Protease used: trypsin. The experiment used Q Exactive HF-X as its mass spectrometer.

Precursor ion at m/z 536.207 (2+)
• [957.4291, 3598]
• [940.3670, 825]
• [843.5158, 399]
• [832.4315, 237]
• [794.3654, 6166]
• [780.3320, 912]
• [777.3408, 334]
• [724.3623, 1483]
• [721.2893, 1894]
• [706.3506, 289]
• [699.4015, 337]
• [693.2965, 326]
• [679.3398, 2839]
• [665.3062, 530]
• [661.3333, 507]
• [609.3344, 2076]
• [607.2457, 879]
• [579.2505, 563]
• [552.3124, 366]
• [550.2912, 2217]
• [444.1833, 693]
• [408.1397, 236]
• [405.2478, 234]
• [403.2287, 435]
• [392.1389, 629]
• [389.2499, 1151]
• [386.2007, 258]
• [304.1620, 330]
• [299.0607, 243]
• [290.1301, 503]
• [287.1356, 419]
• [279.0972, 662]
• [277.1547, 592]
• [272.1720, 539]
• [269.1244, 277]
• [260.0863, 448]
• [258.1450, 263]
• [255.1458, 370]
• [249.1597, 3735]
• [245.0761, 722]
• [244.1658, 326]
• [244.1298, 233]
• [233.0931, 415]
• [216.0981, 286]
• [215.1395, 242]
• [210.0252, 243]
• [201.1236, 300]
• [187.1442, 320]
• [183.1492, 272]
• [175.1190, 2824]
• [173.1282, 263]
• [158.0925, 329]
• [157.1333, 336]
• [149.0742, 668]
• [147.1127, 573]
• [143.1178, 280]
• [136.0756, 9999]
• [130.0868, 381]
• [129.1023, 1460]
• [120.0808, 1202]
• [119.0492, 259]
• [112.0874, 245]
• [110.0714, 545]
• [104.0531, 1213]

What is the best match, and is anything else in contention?
MC[Carbamidomethyl]DDMFPR, almost certain, 99%

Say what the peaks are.
y1 (175.1190); imm M (104.0531); imm F (120.0808); y6 (780.3320); y7 (940.3670); y2 (272.1720); y5 (665.3062); y2-NH3 (255.1458); y1-NH3 (158.0925); imm R-NH3 (112.0874)
Probably co-isolated: DRDGYNYDGYTLR (3+), giving y3 (389.2499); b4 (444.1833); y4 (552.3124); b5 (607.2457); y5 (609.3344); b6 (721.2893); y6 (724.3623)